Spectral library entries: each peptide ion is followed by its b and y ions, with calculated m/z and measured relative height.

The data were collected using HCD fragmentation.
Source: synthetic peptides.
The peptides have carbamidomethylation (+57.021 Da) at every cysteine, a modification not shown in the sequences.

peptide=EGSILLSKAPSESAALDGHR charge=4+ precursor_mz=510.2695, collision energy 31
175.119 <27> y1
187.071 <3> b2
242.617 <7> y4++
299.159 <19> y5++
312.178 <3> y2
334.677 <17> y6++
370.196 <16> y7++
380.520 <14> y11+++
387.187 <3> b4
413.712 <10> y8++
475.908 <12> y14+++
484.226 <100> y4
513.602 <19> y15+++
521.749 <8> y10++
551.297 <15> y16+++
570.276 <51> y11++
597.310 <71> y5
605.794 <26> y12++
650.343 <3> b13++
668.347 <55> y6
669.842 <12> y13++
713.358 <30> y14++
739.385 <21> y7
769.900 <9> y15++
826.417 <28> y8
955.459 <4> y9
1042.491 <5> y10
1139.544 <11> y11

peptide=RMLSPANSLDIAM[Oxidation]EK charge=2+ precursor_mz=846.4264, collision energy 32
147.113 <18> y1
276.155 <18> y2
288.149 <3> b2
401.233 <9> b3
423.191 <20> y3
429.219 <5> b8++
485.761 <2> b9++
488.265 <17> b4
494.228 <23> y4
599.816 <7> b11++
607.312 <19> y5
635.335 <7> b12++
656.355 <9> b6
722.339 <7> y6
770.398 <9> b7
857.430 <10> b8
970.514 <12> b9
1085.541 <100> b10
1198.625 <21> b11
1204.588 <3> y11
1269.662 <26> b12
1416.697 <5> b13
1545.740 <3> b14

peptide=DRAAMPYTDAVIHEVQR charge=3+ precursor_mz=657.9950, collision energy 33
175.119 <26> y1
303.178 <16> y2
321.655 <9> b6++
334.677 <35> y5++
391.219 <17> y6++
402.246 <19> y3
403.187 <4> b7++
414.210 <11> b4
440.754 <4> y7++
453.711 <11> b8++
476.272 <16> y8++
511.224 <13> b9++
531.289 <36> y4
545.250 <79> b5
546.743 <13> b10++
668.347 <100> y5
781.432 <65> y6
805.366 <25> b7
880.500 <23> y7
906.414 <5> b8
951.537 <10> y8
1021.441 <36> b9
1066.564 <14> y9
1092.478 <33> b10
1167.612 <10> y10
1191.546 <25> b11
1304.630 <13> b12

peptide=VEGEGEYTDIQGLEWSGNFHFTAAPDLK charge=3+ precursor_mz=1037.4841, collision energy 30
147.113 <15> y1
229.118 <73> b2
260.197 <94> y2
286.140 <44> b3
472.277 <100> y4
543.314 <27> y5
601.246 <13> b6
659.333 <12> y12++
715.398 <42> y7
795.889 <33> y14++
860.410 <28> y15++
862.467 <24> y8
945.463 <45> y17++
999.526 <16> y9
1066.034 <13> y19++
1174.071 <15> y21++
1255.603 <26> y22++
1317.659 <15> y12
1404.691 <43> y13
1590.770 <12> y14
1719.812 <9> y15

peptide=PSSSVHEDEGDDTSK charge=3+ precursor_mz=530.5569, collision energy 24
147.113 <6> y1
185.092 <17> b2
234.145 <5> y2
272.124 <1> b3
298.145 <29> b6++
335.193 <16> y3
359.156 <2> b4
362.667 <24> b7++
420.180 <14> b8++
450.219 <8> y4
458.225 <4> b5
484.701 <10> b9++
513.212 <2> b10++
565.246 <2> y5
566.723 <14> y10++
570.726 <8> b11++
595.283 <5> b6
616.257 <2> y11++
622.268 <10> y6
628.239 <18> b12++
659.773 <7> y12++
678.763 <3> b13++
703.289 <56> y13++
722.279 <1> b14++
746.805 <100> y14++
751.310 <7> y7
866.337 <12> y8
995.380 <11> y9
1132.439 <1> y10

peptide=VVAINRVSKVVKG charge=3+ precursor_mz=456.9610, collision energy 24
199.144 <14> b2
204.134 <2> y2
270.181 <1> b3
303.203 <1> y3
327.208 <1> b6++
376.742 <1> b7++
402.271 <1> y4
436.787 <1> y8++
484.306 <1> b9++
493.809 <3> y9++
530.366 <1> y5
533.840 <1> b10++
550.351 <7> y10++
583.374 <1> b11++
585.870 <100> y11++
617.398 <1> y6
635.404 <18> y12++
653.409 <1> b6
716.466 <1> y7
967.605 <1> b9
986.611 <1> y9
1066.673 <1> b10

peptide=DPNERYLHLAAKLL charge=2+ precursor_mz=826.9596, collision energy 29
132.102 <8> y1
245.186 <4> y2
373.281 <17> y3
444.318 <10> y4
513.244 <39> b8++
515.355 <6> y5
521.326 <4> y9++
569.786 <31> b9++
605.304 <56> b10++
612.274 <2> b5
628.439 <3> y6
640.823 <51> b11++
704.870 <70> b12++
720.920 <2> y12++
761.412 <87> b13++
765.498 <4> y7
769.446 <100> y13++
888.421 <11> b7
1025.480 <10> b8
1138.564 <11> b9
1209.601 <9> b10
1280.638 <8> b11

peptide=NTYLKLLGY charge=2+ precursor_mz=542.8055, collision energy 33
182.081 <85> y1
216.098 <72> b2
239.103 <100> y2
352.187 <13> y3
353.729 <1> y6++
367.216 <1> b6++
379.161 <27> b3
435.260 <3> y7++
452.269 <1> b8++
465.271 <9> y4
485.784 <2> y8++
492.245 <10> b4
593.366 <54> y5
620.340 <3> b5
706.450 <65> y6
733.424 <16> b6
846.508 <7> b7
869.513 <36> y7
903.530 <3> b8
970.561 <2> y8

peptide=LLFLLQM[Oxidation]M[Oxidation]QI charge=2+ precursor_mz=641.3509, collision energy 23
132.102 <24> y1
227.175 <79> b2
374.244 <100> b3
407.196 <30> y3
487.328 <72> b4
554.231 <55> y4
600.412 <36> b5
682.290 <64> y5
728.471 <29> b6
795.374 <52> y6
908.458 <39> y7
1022.541 <23> b8

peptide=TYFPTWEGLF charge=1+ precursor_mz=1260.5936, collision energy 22
265.118 <4> b2
651.314 <12> y5
796.366 <24> b6
849.414 <100> y7
925.409 <29> b7
982.430 <17> b8
996.483 <59> y8
1095.515 <73> b9

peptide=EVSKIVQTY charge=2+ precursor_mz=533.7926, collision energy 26
182.081 <87> y1
229.118 <17> b2
283.129 <100> y2
392.732 <2> b7++
411.187 <17> y3
443.256 <6> b8++
444.245 <3> b4
510.256 <4> y4
557.329 <12> b5
623.340 <3> y5
656.398 <19> b6
751.435 <6> y6
784.456 <32> b7
838.467 <66> y7
885.504 <20> b8